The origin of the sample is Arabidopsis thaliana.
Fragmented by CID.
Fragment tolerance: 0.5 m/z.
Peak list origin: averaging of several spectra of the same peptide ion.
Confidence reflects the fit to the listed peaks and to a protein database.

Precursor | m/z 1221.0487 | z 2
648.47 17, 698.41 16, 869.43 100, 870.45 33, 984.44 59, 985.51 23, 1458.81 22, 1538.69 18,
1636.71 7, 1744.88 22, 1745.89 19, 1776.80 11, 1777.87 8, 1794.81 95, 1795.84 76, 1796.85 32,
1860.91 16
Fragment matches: 869.43: y7, 984.44: y8 +D, 1636.71: y14, 1794.81: y16 +GT, 1744.88: b15, 1776.80: y16-H2O, 870.45: y7 isotope, 985.51: y8 isotope, 1745.89: b15 isotope, 1777.87: y16-H2O isotope, 1795.84: y16 isotope
Proposed sequence: [iTRAQ8plex]-GIGDGTVSYGMDDGDDIYMR
Reliability: 0.90
Also possible: none
Modified residues: an iTRAQ 8-plex tag on the N-terminus
Molecular formula: C95[13C]7H157N26[15N]O38S2
Theoretical neutral mass: 2440.0829 Da
Bonds covered: 5 of 19